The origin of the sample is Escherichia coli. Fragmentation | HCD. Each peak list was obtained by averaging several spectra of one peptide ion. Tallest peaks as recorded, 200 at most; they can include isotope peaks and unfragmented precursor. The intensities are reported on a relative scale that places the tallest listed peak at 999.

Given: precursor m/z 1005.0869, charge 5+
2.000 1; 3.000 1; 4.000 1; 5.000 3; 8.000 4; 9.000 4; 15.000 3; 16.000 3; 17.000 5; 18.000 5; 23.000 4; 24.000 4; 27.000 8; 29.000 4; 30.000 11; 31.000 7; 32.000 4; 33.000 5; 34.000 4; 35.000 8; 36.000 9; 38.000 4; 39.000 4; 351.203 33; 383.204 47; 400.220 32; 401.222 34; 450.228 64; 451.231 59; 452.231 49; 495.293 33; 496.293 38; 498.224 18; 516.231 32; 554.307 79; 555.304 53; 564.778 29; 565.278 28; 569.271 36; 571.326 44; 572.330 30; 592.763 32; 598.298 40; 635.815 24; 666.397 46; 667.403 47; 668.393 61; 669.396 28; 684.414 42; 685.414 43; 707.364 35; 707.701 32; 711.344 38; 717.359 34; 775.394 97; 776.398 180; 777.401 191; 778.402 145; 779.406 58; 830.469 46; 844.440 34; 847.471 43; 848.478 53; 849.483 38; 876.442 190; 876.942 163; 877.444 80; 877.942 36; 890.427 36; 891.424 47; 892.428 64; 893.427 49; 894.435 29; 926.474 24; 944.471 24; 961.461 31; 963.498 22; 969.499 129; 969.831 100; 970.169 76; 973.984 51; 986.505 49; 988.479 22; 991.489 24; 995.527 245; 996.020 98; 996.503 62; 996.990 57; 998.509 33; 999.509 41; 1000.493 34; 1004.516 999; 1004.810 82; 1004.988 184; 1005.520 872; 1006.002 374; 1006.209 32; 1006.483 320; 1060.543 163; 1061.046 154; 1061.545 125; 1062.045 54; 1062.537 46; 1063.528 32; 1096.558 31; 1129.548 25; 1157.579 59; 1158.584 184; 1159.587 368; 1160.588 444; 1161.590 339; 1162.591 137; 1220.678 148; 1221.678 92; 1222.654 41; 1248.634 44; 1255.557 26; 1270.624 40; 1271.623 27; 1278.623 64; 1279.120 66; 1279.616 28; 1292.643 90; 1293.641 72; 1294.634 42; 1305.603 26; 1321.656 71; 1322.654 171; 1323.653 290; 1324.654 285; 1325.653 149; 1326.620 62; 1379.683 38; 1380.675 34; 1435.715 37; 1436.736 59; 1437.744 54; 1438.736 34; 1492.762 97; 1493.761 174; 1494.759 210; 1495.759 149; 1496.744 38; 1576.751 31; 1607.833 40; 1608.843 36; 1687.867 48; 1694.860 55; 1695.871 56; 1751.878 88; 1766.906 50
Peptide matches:
  AAPAASFPVMQQAYAAPMMQQPAQSN[Deamidated]AAAPATVPSM[Oxidation]EAPAAAEISGHIVR (prob. 0.60)
Peaks accounted for:
- y12+, 1220.678
- y17+, 1751.878
- y17++, 876.442
- y21++, 1060.543
- y21+++, 707.364
- y29+++, 944.471
- b13+, 1270.624
- y15-H2O++, 775.394
- y17-CH4SO+, 1687.867
- y17-CH4SO++, 844.440
- y24-NH3++, 1158.584
- y27-NH3++, 1323.653
- b7-H2O+, 598.298
- y21+++ isotope, 707.701
- y17++ isotope, 876.942
- y17++ 2nd isotope, 877.444
- y17++ 3rd isotope, 877.942
- y21++ isotope, 1061.046
- y21++ 2nd isotope, 1061.545
- y21++ 3rd isotope, 1062.045
- y12+ isotope, 1221.678
- b13+ isotope, 1271.623